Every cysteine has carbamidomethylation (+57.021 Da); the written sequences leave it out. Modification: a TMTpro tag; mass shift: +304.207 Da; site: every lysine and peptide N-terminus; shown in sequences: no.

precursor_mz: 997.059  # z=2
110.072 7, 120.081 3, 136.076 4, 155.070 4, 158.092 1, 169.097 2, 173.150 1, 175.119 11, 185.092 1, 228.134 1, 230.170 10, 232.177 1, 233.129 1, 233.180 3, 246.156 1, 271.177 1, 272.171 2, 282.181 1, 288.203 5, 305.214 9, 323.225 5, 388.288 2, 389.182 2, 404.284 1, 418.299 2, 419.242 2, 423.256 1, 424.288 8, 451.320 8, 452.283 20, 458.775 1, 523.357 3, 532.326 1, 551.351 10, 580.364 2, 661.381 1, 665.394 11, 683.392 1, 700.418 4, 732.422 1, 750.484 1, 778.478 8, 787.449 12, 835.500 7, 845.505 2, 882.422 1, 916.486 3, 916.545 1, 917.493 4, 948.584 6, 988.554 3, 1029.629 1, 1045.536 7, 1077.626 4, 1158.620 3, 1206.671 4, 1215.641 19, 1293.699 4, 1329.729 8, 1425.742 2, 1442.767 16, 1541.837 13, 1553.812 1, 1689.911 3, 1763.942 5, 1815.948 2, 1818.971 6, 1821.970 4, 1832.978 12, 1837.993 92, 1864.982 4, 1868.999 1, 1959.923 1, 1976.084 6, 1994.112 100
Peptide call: FVNLGIEESPALMLR
Reliability: high, 99%
Modified residues: only the fixed ones | Monoisotopic mass: 1992.1039 Da | Matched intensity: 39% | Cleavages seen: 13 of 14 | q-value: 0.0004 | Protein: Phosphoribosylformylglycinamidine synthase-like (LOC103061800, A0A9F2RFN4) | Protein's organism: Python bivittatus | Neutral mass: 1992.103 Da
Peaks accounted for: immonium F = 120.081, y1-NH3 = 158.092, y1 = 175.119, y2-NH3 = 271.177, int(PAL) = 282.181, y2 = 288.203, tag ion = 305.214, y3 = 419.242, a1 = 424.288, b1 = 452.283, a2 = 523.357, y4 = 532.326, b2 = 551.351, b3 = 665.394, y6-NH3 = 683.392, y6 = 700.418, a4 = 750.484, b4 = 778.478, y7 = 787.449, b5 = 835.500, y8 = 916.486, b6 = 948.584, parent-NH3++ = 988.554, y9 = 1045.536, b7 = 1077.626, y10 = 1158.620, b8 = 1206.671, y11 = 1215.641, b9 = 1293.699, y13-NH3 = 1425.742, y13 = 1442.767, y14 = 1541.837

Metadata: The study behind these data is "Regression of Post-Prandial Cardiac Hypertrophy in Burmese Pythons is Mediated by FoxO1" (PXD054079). The biological source of the sample is Python bivittatus. Sample conditions: material: heart ventricle tissue; mixed: pooled feeding timepoints (TMT multiplex). The protease used was trypsin. Instrument used: Q Exactive HF-X. Processing: isotope clusters collapsed and converted to charge 1; other peaks left as measured.